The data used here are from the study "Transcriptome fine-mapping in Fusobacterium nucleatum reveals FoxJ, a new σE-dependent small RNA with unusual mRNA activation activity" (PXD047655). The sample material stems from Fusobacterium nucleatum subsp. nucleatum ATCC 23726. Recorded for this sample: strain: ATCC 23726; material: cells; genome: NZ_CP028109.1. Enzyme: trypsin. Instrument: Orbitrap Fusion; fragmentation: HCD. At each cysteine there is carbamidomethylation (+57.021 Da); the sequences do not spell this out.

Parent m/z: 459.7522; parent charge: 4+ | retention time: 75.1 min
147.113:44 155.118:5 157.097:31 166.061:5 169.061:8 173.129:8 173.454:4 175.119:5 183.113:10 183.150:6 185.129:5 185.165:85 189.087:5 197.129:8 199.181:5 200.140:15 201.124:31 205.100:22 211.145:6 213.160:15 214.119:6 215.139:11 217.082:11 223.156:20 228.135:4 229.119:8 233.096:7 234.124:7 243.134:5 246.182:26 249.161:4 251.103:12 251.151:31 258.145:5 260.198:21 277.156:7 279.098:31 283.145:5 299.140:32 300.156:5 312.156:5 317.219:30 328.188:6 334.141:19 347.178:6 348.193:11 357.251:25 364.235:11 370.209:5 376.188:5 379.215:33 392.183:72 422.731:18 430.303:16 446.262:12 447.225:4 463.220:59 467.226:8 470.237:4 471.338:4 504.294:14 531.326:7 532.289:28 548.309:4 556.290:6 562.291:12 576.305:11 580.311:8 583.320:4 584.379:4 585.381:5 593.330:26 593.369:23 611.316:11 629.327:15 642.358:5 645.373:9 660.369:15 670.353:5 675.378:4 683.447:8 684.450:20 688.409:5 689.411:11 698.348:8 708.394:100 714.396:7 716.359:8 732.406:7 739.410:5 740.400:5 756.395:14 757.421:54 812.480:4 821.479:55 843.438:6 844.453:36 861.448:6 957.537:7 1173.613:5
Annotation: y1 +K = 147.113, y4 +RVE = 531.326, y5 +E = 660.369, y6 +P = 757.421, y6 2+ = 379.215, y7 +S = 844.453, y7 2+ = 422.731, y8 +I = 957.537, y10 +SE = 1173.613, b3 +EGL = 300.156, y2-H2O = 258.145, y5-H2O = 642.358, y6-H2O = 739.410, y6-NH3 = 740.400, y6-H2O 2+ = 370.209, b2-H2O = 169.061, b5-H2O = 532.289, b6-H2O = 645.373, b7-H2O = 732.406, b8-H2O = 861.448, int. LLH = 364.235, int. HISE = 467.226, int. SPER = 470.237, int. PERVE = 611.316
Peptide candidates:
1) EGLLHISEISPERVEK | 99%
Formula: C80H134N22O27 | Precursor error: +0.4 ppm | Share of listed intensity explained: 22% | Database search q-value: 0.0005 | Protein match: Polyribonucleotide nucleotidyltransferase (pnp, Q8RIA1) | Taxon: Fusobacterium nucleatum | Measured neutral mass: 1834.980 Da | Residues whose order the peaks leave open: E1-L3, L4-I6, S7-E8, R13-E15